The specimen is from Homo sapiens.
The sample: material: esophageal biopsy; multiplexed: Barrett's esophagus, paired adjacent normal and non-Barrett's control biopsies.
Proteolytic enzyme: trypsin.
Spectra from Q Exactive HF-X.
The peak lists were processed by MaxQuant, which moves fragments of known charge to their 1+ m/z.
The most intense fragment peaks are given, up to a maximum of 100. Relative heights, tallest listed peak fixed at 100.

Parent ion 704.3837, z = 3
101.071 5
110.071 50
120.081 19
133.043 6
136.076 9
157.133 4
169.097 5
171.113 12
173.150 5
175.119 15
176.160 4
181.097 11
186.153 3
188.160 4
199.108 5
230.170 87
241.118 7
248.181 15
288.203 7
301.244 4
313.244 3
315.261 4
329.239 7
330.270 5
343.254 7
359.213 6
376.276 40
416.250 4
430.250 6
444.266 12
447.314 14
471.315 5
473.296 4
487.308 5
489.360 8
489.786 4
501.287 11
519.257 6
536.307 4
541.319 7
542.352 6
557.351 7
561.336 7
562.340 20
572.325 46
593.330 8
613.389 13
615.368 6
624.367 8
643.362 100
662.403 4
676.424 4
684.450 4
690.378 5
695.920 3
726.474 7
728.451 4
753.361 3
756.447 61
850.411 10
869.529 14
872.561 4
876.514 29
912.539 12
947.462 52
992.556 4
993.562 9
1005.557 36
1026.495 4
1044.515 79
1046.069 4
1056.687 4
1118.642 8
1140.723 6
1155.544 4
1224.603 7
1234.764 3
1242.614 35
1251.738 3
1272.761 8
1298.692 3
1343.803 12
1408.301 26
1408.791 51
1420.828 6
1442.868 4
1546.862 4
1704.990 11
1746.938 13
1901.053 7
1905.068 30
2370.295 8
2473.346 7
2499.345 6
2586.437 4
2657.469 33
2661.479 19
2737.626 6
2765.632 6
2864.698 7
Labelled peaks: 175.12 [y1]; 561.34 [y5]; 690.38 [y6]; 850.41 [y7]; 947.46 [y8]; 1044.52 [y9]; 1242.61 [y11]; 359.21 [b1]; 430.25 [b2]; 501.29 [b3]; 572.33 [b4]; 643.36 [b5]; 756.45 [b6]; 869.53 [b7]; 1026.50 [y9-H2O]; 1224.60 [y11-H2O]; 473.30 [a3]; 615.37 [a5]; 728.45 [a6]; 133.04 [immonium C(cam)]; 230.17 [cleaved tag]
Possible identities: {"[TMT6plex]-EAAAALLPTPPC[Carbamidomethyl]ESLVSR": 0.99}
Modified residues: a TMT 6/10/11-plex tag on the N-terminus and carbamidomethylation on C12
Molecular formula: C89[13C]4H156N23[15N]O29S
Theoretical neutral mass: 2110.1295 Da
Intensity explained: 42%
Bond coverage: 13 of 17
Source protein: Zinc finger ZZ-type and EF-hand domain-containing protein 1 (ZZEF1, O43149)
Position in protein: 58-75